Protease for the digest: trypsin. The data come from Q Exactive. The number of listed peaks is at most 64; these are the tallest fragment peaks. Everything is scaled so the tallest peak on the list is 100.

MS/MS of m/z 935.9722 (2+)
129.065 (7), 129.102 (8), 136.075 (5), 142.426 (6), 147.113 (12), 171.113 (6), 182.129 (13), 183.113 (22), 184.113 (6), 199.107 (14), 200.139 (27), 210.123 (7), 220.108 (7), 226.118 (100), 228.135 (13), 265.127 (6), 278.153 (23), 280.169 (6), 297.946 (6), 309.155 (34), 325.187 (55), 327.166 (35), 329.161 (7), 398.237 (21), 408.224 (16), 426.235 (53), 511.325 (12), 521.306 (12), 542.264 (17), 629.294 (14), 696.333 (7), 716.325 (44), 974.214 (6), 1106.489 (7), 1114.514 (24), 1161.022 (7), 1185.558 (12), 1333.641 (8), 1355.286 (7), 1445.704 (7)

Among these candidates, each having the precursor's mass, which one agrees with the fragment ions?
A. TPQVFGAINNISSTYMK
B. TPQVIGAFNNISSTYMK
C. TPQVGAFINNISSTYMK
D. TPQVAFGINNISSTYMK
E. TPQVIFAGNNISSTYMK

E
Ion matches (b and y): 9 for A, 9 for B, 9 for C, 9 for D and 11 for E.

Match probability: 0.99
Peak annotations:
129.07	internal-AG
129.10	y1-H2O
136.08	imm Y
147.11	y1
171.11	a2
199.11	b2
200.14	internal-QV-CO
226.12	internal-PQ
228.14	internal-QV
278.15	y2
309.16	b3-H2O
325.19	internal-PQV
327.17	b3
398.24	a4
408.22	b4-H2O
426.24	b4
521.31	b5-H2O
542.26	y4
629.29	y5
716.33	y6
1114.51	y10
1185.56	y11
1445.70	y13